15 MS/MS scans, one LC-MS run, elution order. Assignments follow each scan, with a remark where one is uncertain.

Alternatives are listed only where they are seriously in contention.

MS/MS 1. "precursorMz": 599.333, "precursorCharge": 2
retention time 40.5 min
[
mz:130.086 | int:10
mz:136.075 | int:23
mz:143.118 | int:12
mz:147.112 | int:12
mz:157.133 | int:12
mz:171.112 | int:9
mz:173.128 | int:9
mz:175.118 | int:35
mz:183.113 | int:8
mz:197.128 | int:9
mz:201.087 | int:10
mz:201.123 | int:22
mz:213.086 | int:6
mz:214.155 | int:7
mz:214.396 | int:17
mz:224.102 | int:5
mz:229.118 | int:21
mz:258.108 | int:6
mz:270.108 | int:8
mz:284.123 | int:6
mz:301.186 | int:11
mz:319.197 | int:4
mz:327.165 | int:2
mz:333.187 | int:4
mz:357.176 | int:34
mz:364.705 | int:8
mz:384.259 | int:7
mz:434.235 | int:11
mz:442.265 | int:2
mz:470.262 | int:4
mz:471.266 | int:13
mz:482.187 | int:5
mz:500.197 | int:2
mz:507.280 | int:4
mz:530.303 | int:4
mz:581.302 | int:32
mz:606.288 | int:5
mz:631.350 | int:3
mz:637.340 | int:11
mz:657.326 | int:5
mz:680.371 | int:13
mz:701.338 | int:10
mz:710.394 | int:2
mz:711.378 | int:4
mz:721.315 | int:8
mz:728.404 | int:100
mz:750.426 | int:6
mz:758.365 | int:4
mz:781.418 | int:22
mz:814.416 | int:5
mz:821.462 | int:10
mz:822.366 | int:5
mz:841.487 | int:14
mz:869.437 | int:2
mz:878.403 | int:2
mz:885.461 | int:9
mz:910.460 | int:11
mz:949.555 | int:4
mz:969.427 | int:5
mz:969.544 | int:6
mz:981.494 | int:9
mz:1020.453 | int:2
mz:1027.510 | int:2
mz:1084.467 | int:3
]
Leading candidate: VEQLPTGAAVGR (probable)
Calculated monoisotopic mass: 1196.6513 Da
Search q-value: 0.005
Order not shown by the fragments: V1-E2, G7-G11
Fragment assignments: 175.118 (y1), 530.303 (y6), 631.350 (y7), 728.404 (y8), 364.705 (y8^2), 841.487 (y9), 969.544 (y10), 229.118 (b2), 357.176 (b3), 470.262 (b4), 710.394 (y8-H2O), 711.378 (y8-NH3), 201.123 (a2), 442.265 (a4), 327.165 (int. PTGA)

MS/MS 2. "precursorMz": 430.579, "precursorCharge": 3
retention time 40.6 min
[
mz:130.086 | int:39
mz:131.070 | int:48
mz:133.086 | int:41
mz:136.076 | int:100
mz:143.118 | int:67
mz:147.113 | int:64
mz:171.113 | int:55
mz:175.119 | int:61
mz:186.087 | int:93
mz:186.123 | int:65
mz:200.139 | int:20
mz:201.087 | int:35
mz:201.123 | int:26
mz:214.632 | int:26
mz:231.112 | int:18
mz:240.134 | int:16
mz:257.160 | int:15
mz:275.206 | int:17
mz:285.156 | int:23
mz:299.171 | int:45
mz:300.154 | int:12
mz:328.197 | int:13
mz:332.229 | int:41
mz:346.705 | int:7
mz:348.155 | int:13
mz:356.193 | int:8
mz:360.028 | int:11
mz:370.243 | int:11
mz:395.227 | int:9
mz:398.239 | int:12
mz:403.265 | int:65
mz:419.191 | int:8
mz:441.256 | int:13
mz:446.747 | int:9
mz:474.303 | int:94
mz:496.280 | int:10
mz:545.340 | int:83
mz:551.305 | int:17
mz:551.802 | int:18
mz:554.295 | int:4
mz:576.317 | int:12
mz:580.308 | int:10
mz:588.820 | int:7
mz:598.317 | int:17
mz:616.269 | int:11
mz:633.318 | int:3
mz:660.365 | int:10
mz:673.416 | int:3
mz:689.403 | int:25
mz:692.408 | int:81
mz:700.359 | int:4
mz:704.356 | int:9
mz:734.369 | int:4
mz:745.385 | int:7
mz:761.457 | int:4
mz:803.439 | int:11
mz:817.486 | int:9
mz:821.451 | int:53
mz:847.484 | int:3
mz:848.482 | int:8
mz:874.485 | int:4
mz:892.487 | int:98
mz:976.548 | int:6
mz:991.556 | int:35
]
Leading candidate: no confident match

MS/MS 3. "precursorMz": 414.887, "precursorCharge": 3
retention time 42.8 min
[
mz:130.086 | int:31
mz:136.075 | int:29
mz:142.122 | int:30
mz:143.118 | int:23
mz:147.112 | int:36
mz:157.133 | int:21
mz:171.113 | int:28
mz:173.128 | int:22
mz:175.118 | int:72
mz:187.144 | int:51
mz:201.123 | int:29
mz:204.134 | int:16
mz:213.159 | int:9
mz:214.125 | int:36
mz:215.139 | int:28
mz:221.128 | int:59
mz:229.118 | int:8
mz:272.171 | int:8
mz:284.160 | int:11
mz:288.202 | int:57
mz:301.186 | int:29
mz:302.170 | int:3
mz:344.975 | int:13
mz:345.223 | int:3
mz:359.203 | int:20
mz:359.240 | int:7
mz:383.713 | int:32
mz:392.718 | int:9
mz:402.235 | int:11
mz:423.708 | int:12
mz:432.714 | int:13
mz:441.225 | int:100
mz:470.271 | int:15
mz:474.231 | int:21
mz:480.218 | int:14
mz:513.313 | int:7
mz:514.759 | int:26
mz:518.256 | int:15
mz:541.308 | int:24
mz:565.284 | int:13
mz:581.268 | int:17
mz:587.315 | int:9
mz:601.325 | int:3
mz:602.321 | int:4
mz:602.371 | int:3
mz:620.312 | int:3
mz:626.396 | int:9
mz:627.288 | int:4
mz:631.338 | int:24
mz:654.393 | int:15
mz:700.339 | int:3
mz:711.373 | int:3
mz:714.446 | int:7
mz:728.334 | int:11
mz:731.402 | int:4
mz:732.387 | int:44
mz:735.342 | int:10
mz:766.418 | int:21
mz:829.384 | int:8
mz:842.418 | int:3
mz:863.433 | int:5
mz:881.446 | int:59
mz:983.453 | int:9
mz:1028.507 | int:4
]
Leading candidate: unknown

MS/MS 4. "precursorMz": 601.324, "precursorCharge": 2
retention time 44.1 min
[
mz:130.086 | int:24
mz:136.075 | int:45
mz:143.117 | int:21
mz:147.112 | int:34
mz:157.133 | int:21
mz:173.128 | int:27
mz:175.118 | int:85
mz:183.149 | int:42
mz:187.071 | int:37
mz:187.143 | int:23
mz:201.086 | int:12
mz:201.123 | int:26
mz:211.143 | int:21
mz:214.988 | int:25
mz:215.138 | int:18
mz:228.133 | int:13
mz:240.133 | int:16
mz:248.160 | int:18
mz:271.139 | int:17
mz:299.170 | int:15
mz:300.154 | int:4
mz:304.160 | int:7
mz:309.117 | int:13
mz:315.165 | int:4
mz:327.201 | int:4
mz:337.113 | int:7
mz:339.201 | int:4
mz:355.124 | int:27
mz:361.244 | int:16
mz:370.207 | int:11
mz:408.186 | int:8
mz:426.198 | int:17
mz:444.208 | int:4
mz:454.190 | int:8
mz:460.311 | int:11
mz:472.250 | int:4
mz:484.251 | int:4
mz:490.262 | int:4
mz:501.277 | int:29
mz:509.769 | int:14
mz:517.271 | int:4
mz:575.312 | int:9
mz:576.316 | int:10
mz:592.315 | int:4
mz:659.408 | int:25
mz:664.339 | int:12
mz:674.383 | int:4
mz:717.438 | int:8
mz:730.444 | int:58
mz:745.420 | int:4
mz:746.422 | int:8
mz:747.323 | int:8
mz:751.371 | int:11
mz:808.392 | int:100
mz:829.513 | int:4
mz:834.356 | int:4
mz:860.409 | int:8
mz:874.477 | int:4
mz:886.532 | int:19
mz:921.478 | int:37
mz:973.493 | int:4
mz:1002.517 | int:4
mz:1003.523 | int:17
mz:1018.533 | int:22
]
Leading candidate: EGEGVAAQVLTK (secure)
Calculated monoisotopic mass: 1200.6350 Da
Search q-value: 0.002
Order not shown by the fragments: E1-G2, A7-Q8
Fragment assignments: 147.112 (y1), 248.160 (y2), 361.244 (y3), 460.311 (y4), 659.408 (y6), 730.444 (y7), 829.513 (y8), 886.532 (y9), 187.071 (b2), 130.086 (y1-NH3), 355.124 (b4-H2O), 454.190 (b5-H2O), 592.315 (parent-H2O^2), 228.133 (int. GVA), 271.139 (int. AAQ), 299.170 (int. AQV), 370.207 (int. VAAQ)

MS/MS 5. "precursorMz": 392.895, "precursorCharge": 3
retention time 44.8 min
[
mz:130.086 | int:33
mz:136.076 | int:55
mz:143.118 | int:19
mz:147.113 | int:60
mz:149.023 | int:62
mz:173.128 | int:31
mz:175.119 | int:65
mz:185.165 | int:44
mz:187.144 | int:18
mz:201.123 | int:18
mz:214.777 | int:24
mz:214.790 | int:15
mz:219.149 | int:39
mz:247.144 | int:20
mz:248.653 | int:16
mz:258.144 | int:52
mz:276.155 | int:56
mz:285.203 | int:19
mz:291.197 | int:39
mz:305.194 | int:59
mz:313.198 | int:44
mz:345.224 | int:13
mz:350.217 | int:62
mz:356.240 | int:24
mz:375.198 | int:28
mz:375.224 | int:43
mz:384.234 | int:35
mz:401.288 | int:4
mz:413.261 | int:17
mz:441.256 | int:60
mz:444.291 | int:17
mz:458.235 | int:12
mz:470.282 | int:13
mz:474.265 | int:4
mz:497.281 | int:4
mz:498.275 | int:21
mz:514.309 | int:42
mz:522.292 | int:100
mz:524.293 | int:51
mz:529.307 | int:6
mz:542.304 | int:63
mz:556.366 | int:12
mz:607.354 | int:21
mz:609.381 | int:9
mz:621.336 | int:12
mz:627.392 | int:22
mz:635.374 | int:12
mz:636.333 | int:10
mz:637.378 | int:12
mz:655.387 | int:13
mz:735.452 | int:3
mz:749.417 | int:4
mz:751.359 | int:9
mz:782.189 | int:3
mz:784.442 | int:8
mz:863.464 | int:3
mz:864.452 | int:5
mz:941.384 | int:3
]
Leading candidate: RGVAGTIFVEK (secure)
Calculated monoisotopic mass: 1175.6663 Da
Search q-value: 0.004
Order not shown by the fragments: R1-V3
Fragment assignments: 147.113 (y1), 276.155 (y2), 375.224 (y3), 522.292 (y4), 635.374 (y5), 313.198 (b3), 384.234 (b4), 441.256 (b5), 542.304 (b6), 655.387 (b7), 130.086 (y1-NH3), 258.144 (y2-H2O), 524.293 (b6-H2O), 637.378 (b7-H2O), 784.442 (b8-H2O), 285.203 (a3), 356.240 (a4), 413.261 (a5), 514.309 (a6), 627.392 (a7), 219.149 (int. FV-CO), 247.144 (int. FV)

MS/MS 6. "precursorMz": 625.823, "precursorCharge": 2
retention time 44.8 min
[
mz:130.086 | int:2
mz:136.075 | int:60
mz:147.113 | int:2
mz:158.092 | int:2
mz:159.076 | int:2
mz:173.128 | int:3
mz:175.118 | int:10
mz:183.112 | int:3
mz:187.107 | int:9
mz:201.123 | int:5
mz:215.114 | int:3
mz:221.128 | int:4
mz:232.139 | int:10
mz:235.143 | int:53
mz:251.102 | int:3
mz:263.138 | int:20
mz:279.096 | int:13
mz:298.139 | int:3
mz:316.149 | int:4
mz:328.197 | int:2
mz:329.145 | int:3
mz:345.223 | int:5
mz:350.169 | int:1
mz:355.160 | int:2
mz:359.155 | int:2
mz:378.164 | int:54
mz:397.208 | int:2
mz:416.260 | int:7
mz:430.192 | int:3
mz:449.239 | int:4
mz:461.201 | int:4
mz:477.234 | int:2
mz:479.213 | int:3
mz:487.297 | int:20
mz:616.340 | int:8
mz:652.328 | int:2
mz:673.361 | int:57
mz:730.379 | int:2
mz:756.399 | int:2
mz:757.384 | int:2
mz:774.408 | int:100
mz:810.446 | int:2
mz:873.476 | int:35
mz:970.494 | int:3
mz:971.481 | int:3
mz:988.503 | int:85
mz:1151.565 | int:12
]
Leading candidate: none found

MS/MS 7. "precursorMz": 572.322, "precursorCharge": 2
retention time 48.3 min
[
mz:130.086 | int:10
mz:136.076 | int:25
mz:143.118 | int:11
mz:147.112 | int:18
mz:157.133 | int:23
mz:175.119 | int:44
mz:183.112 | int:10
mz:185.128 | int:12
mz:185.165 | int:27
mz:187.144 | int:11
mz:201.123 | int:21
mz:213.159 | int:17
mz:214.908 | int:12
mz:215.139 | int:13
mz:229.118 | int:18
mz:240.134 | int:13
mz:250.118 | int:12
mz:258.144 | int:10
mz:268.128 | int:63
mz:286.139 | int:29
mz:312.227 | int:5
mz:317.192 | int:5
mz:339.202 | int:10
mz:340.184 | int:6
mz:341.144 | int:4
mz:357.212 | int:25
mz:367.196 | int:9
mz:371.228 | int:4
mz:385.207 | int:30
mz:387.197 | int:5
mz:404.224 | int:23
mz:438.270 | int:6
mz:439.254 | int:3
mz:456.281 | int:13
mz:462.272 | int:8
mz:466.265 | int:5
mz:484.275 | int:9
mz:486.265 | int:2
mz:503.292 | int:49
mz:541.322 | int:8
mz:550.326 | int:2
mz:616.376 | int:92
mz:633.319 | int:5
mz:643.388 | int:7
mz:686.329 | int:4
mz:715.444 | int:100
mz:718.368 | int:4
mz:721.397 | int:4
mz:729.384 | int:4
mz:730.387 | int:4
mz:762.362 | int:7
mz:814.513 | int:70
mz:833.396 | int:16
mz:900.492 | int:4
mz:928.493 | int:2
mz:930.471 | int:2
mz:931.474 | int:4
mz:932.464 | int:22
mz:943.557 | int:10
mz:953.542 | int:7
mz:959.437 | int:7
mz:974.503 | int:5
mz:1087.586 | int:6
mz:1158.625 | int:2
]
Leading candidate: unknown

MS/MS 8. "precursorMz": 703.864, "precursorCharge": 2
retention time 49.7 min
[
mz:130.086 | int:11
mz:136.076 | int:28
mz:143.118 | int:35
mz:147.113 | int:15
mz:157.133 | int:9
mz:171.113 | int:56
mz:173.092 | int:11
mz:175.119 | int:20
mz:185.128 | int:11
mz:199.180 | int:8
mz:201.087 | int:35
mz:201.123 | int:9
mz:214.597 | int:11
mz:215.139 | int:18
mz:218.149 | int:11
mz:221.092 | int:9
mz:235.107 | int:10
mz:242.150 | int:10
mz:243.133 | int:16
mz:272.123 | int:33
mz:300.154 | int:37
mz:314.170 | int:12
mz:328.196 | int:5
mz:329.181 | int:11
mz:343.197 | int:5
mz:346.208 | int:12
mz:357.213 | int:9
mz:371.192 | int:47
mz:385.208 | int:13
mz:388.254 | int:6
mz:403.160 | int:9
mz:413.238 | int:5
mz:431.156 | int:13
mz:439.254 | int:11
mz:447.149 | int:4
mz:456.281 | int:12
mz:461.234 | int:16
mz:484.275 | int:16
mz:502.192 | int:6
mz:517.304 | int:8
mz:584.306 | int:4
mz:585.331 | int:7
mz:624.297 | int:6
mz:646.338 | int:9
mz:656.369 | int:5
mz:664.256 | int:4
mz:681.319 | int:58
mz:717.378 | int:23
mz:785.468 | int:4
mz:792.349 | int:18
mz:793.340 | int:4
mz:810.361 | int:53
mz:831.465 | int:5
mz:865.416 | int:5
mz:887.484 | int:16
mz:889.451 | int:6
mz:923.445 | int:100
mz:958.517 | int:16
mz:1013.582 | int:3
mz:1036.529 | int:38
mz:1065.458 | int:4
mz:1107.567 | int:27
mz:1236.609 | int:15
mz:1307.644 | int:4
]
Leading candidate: unidentified

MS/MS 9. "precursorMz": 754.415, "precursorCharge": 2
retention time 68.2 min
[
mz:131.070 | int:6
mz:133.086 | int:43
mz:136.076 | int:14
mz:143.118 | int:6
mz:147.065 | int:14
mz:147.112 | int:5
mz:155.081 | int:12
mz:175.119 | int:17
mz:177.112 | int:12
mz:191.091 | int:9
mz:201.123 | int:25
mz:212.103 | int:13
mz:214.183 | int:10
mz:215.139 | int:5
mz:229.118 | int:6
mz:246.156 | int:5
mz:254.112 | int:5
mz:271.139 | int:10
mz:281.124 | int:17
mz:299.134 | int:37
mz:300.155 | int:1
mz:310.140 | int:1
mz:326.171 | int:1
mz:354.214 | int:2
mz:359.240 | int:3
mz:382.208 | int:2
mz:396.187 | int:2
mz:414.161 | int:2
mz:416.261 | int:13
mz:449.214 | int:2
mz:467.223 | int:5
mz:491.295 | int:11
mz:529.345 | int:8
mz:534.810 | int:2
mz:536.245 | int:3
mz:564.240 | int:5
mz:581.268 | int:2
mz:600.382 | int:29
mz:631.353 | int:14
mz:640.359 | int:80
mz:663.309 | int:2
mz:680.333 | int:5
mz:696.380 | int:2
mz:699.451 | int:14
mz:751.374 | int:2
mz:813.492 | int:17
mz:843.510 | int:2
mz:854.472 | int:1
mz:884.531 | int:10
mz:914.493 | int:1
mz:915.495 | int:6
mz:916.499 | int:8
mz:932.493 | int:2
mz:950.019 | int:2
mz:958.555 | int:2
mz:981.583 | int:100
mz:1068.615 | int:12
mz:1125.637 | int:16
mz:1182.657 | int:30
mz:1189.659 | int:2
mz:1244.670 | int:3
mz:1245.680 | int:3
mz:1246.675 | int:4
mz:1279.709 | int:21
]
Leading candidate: unidentified

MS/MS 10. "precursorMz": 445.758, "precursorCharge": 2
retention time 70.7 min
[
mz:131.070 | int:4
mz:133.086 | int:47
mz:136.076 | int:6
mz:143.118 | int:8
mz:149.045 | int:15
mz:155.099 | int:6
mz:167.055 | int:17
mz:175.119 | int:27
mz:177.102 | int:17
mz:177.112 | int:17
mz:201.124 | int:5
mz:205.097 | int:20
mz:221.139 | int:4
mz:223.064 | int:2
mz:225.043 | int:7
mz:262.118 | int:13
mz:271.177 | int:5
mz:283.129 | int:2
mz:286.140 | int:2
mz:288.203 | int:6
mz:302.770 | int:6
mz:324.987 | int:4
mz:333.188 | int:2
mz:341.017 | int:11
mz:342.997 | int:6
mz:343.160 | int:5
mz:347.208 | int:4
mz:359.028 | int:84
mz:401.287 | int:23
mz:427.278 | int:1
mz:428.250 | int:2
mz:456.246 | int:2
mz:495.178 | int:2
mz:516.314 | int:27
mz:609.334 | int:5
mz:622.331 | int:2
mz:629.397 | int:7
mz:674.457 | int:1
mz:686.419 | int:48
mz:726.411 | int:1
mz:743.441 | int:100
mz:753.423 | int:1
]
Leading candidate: unidentified

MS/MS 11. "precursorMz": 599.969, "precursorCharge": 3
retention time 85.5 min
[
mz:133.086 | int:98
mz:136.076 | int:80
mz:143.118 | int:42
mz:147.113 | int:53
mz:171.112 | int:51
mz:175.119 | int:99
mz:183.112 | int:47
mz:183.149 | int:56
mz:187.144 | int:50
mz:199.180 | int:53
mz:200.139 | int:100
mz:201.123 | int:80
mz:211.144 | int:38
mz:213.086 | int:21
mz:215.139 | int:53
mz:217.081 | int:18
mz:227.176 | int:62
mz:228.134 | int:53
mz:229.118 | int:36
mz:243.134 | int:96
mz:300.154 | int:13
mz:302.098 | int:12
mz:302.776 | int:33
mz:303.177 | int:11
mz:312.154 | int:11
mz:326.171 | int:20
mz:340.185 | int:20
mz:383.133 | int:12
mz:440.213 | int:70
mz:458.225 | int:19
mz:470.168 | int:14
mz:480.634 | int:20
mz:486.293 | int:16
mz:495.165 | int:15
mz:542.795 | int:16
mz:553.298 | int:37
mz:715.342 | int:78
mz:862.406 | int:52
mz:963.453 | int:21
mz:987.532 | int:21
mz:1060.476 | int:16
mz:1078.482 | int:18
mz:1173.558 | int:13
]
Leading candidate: unassigned

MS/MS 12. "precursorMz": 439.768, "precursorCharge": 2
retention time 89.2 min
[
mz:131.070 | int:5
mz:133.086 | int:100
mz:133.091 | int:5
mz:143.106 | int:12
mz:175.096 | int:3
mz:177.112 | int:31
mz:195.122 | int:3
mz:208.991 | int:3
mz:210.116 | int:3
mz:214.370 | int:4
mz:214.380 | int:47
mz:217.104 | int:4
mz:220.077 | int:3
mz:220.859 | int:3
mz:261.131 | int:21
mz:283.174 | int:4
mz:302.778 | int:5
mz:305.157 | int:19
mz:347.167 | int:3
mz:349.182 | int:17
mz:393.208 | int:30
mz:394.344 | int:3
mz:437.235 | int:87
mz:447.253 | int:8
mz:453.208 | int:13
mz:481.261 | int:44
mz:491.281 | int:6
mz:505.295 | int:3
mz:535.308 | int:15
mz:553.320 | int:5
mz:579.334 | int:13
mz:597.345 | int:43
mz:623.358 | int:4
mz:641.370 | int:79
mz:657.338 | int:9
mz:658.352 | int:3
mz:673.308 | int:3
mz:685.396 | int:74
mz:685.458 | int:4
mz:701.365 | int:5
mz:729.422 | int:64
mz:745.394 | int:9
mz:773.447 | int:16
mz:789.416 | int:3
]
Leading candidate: unidentified

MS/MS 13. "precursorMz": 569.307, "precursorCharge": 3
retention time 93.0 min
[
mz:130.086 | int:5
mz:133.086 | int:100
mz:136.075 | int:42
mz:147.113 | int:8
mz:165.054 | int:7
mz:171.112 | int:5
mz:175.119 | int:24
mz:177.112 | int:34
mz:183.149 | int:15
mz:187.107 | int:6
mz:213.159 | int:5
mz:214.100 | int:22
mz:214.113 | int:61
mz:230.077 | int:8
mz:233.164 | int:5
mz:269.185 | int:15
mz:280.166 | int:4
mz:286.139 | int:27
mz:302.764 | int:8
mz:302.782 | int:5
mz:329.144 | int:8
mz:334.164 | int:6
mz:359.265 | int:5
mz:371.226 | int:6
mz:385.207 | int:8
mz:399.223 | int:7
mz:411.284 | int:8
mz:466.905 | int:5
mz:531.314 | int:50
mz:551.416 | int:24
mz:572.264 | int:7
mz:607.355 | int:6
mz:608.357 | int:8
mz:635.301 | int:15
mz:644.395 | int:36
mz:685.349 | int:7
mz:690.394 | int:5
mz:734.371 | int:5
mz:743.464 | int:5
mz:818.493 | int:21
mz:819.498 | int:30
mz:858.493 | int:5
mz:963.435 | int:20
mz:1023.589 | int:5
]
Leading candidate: not identified

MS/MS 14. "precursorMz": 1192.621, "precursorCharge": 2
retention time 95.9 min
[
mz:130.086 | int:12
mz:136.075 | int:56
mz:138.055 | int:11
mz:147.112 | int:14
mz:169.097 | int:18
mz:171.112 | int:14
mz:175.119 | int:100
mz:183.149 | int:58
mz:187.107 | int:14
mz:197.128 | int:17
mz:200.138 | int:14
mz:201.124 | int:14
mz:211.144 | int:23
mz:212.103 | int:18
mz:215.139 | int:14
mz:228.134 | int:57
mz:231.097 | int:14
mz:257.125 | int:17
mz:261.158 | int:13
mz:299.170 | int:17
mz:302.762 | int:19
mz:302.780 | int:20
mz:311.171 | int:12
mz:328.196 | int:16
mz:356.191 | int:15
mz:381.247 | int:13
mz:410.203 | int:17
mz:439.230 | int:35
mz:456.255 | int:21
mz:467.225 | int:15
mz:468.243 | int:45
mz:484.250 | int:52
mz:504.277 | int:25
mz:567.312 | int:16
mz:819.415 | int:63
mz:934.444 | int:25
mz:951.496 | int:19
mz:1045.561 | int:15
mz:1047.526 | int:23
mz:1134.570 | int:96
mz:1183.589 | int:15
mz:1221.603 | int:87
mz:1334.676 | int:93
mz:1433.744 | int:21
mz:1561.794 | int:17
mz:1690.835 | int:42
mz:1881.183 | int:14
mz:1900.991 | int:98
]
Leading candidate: none found

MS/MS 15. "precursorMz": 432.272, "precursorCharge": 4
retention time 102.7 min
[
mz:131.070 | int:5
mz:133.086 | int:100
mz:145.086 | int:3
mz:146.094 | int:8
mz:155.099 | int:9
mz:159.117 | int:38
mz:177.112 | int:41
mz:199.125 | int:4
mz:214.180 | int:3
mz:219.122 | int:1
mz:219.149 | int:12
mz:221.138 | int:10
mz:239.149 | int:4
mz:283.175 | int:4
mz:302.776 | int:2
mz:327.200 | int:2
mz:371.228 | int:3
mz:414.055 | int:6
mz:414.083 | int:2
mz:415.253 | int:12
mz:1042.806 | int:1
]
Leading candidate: not identified

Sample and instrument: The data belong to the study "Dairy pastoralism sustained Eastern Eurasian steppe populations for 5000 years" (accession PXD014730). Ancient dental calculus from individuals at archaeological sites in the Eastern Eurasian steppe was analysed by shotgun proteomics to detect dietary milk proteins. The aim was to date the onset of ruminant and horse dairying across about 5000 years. Dental calculus demineralized, proteins extracted with a modified SP3 protocol, digested and analysed by LC-MS/MS on a Thermo Q Exactive. Conditions of this sample: organism: Homo sapiens (ancient); material: dental calculus; extract: demineralized, SP3 protein extraction. Cleavage enzyme: trypsin. The instrument used was Q Exactive.